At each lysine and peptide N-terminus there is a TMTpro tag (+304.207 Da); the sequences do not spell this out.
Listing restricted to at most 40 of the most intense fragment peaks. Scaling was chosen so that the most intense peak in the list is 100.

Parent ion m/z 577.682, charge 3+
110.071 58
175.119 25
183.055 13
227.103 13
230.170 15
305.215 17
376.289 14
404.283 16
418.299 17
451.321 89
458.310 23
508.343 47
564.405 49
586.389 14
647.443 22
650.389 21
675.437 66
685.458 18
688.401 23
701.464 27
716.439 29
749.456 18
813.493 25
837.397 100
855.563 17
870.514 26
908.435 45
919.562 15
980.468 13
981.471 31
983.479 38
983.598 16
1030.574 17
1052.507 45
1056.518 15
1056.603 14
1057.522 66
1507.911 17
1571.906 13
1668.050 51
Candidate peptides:
1. LTGVPEEHIK (99%)
Molecular formula: C66[13C]14H133N15[15N]4O22 | Calculated mass: 1730.0224 Da | Intensity explained: 31% | Cleavages seen: 5 of 9 | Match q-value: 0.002 | Source protein: NADH dehydrogenase [ubiquinone] iron-sulfur protein 4, mitochondrial (Ndufs4, Q9CXZ1) | Location: 64-73 | Organism: Mus musculus | Observed mass: 1730.024 Da | Peptide ends: one end was not made by the enzyme | Residues whose order the peaks leave open: T2-V4, P5-E7
Labelled peaks: {"y1": 451.32, "y2": 564.41, "y3": 701.46, "y6": 1056.60, "b1": 418.30, "b4": 675.44, "b7": 1030.57, "a4": 647.44, "immonium H": 110.07, "whole tag": 305.22}

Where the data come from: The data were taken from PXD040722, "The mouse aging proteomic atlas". Biological source: Mus musculus. Conditions of this sample: strain: C57BL/6J; genotype: wild type; mixed in run: ages 6, 15, 24 and 30 months. Proteins were digested with trypsin. Run on Orbitrap Fusion Lumos.